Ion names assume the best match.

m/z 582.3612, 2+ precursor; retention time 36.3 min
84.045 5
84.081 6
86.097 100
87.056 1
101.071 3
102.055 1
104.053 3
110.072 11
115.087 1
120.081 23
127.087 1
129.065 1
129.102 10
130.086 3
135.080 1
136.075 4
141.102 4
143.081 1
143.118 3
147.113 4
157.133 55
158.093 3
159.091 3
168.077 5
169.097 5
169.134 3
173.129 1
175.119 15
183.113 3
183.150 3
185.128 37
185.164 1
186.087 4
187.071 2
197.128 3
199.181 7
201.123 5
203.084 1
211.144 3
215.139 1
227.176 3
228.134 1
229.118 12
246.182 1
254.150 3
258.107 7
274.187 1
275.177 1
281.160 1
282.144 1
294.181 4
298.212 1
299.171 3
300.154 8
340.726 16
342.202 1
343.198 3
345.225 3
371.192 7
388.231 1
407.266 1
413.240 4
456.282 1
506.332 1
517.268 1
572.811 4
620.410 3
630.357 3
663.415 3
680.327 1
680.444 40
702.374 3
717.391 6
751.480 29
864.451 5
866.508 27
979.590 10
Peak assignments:
L/I immonium	86.097
int. AP-CO	141.102
a2	157.133
y1-NH3	158.093
int. AP	169.097
int. PV-CO	169.134
y1	175.119
b2	185.128
int. DA	187.071
int. PV	197.128
int. II-CO	199.181
int. ID-CO	201.123
int. II	227.176
int. ID	229.118
y2	274.187
int. PPV	294.181
b3	298.212
int. IDA	300.154
y6(2+)	340.726
int. IID	342.202
int. PPVL	407.266
b4	413.240
int. PPVLV	506.332
y6-NH3	663.415
y6	680.444
y7	751.480
y8	866.508
y9	979.590
Possible identities:
1. AIIDAPPVLVR 99%
PTMs: none; Formula: C54H94N14O14; Calculated monoisotopic mass: 1162.7074 Da; Explained intensity: 70%; Bonds covered: 6 of 10; Neutral mass: 1162.708 Da

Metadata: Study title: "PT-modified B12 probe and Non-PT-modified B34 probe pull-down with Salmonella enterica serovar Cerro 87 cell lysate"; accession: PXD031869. Organism: Salmonella enterica subsp. enterica serovar Cerro. Conditions of this sample: strain: Cerro 87; material: cell lysate pull-down; medium: LB; treatment: PT-modified DNA probe B12 pull-down. The digestion used trypsin. Instrument = Q Exactive.